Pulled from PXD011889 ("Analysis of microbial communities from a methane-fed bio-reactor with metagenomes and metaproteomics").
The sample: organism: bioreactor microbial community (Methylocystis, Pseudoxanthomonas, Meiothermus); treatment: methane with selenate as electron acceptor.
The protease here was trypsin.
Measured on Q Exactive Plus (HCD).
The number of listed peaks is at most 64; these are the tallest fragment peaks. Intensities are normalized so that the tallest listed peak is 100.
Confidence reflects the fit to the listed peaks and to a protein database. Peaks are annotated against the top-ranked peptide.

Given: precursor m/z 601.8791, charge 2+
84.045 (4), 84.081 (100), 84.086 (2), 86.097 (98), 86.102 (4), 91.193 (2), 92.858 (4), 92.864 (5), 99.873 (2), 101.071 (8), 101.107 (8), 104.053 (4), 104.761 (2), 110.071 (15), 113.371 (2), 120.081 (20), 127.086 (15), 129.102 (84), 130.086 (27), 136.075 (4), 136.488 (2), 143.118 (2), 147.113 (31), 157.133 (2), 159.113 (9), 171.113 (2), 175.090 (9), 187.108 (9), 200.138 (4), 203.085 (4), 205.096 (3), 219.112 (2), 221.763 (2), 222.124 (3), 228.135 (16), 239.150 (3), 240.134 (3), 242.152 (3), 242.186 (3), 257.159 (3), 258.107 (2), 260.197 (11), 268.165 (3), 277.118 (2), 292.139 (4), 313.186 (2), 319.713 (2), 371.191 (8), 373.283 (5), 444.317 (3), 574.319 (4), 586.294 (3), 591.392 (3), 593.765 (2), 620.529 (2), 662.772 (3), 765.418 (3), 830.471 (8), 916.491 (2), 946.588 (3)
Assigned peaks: 147.113 [y1+ +K], 260.197 [y2+ +L], 373.283 [y3+ +I], 444.317 [y4+ +A], 591.392 [y5+ +F], 946.588 [y8+ +ELL], 257.159 [b2+ +KQ], 830.471 [b7+], 129.102 [y1-H2O+], 130.086 [y1-NH3+], 242.186 [y2-H2O+], 239.150 [b2-H2O+], 240.134 [b2-NH3+], 101.107 [a1+], 371.191 [int. QEL], 84.045 [immonium E-H2O], 84.081 [immonium K-NH3], 86.097 [immonium L/I], 101.071 [immonium Q], 120.081 [immonium F]
Potential peptides: {"KQELLFAILK": "99%"}
Mods: none
Share of listed intensity explained: 72%
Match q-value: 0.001
Neutral mass: 1201.744 Da
Order taken from the database: K1-Q2, E3-L5